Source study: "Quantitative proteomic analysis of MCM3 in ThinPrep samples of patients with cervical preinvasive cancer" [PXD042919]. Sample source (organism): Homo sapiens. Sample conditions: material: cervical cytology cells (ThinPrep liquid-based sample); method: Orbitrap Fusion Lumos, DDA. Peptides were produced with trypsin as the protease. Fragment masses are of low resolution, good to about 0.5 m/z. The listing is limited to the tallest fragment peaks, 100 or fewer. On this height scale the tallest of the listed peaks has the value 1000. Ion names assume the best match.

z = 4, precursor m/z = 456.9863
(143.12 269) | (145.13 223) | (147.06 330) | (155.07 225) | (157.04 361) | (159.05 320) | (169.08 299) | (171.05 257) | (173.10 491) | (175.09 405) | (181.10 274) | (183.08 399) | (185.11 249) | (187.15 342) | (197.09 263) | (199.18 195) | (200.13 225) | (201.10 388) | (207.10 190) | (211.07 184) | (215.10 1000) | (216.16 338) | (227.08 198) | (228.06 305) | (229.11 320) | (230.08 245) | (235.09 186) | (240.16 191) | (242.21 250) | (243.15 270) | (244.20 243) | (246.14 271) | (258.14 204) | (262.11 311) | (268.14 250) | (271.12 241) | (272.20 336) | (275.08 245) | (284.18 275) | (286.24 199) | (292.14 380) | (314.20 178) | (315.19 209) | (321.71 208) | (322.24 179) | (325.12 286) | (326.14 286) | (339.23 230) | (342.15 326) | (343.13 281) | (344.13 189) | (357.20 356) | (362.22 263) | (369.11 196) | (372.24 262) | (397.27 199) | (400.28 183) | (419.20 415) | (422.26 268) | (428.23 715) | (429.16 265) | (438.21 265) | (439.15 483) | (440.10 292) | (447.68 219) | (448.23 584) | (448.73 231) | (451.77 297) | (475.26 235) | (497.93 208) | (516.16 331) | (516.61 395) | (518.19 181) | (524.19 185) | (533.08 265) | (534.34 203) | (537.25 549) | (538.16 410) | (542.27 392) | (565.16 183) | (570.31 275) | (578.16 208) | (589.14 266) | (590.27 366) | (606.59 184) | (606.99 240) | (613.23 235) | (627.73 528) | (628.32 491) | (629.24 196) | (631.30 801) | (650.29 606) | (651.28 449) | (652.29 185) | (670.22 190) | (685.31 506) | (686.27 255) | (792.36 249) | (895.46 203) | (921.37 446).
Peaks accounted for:
mz,ion
175.09,y1 +R
570.31,y6
606.99,y12 2+
613.23,b6
670.22,b7 +G
628.32,b12 2+
157.04,y1-H2O
315.19,a3
229.11,b5 2+ or y5 2+
272.20,y2 or b2
400.28,y4 or b4
439.15,y5-H2O or b5-H2O
685.31,y13 2+ or b13 2+
Call: RDAGGRGGVYEHLGGAPR
Est. probability: 0.99
PTMs: none; Elemental formula: C76H121N29O24; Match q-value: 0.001; Protein match: Fibroblast growth factor 3 (FGF3, P11487); Position in protein: 27-44; Order taken from the database: R1-R6, G8-H12, L13-P17